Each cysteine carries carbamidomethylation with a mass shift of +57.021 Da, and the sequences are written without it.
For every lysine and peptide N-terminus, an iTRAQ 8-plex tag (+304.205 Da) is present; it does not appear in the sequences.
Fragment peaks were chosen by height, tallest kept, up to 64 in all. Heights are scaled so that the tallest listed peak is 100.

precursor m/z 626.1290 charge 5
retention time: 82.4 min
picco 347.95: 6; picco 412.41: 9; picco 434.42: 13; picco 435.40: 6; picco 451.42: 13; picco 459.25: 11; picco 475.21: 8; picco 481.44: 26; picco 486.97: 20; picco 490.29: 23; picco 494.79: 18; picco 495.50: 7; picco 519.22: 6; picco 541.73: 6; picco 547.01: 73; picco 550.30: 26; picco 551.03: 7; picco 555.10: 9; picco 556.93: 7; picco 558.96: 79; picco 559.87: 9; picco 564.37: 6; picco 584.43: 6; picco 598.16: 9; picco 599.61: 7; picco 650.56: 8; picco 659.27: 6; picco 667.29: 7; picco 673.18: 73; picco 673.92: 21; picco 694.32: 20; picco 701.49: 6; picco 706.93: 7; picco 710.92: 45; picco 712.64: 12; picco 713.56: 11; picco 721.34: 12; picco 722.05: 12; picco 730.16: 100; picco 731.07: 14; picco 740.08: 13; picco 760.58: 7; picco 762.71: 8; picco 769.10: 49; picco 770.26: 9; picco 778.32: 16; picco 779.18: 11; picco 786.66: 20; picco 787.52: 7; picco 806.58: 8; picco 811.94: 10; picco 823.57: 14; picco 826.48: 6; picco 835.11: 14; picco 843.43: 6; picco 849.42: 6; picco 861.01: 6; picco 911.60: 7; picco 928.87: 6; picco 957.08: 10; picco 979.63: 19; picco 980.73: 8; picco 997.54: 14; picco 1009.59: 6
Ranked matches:
* ELFESSLCGDLLNEVQASEHLK, probability 99%
Modifications: only the fixed ones; Elemental formula: C122[13C]14H220N34[15N]2O45S; Theoretical neutral mass: 3125.6164 Da; Error: -2.5 ppm; Matched intensity: 50%; Backbone bonds with an ion: 10 of 21; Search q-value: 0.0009; Source protein: Nuclear receptor binding SET domain protein 3 (Nsd3, A0A0G2K001); Residues: 173-194; Measured neutral mass: 3125.609 Da; Residues the ladder does not order: E1-F3, L7-L11, N13-V15, Q16-E19
Explained peaks:
730.16 → y(10)++
558.96 → y(7)++
673.18 → y(15)+++ or y(9)++
769.10 → y(18)+++
710.92 → y(16)+++
694.32 → b(3)
786.66 → y(11)++
979.63 → b(6)-H2O
997.54 → b(6)
835.11 → b(12)++
823.57 → b(4)
740.08 → y(17)+++
451.42 → y(1)
434.42 → b(1) or y(1)-NH3
811.94 → y(19)+++
980.73 → b(6)-H2O 13C
701.49 → y(3)
564.37 → y(2)

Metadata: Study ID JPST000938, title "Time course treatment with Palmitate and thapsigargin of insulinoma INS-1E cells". Sampled organism(s): Rattus rattus. Sample conditions: material: INS-1E insulinoma cells; strain: INS-1E. Peptides were generated by digestion with trypsin. Instrument: LTQ Orbitrap Velos, CID. Fragment tolerance: 0.5 m/z.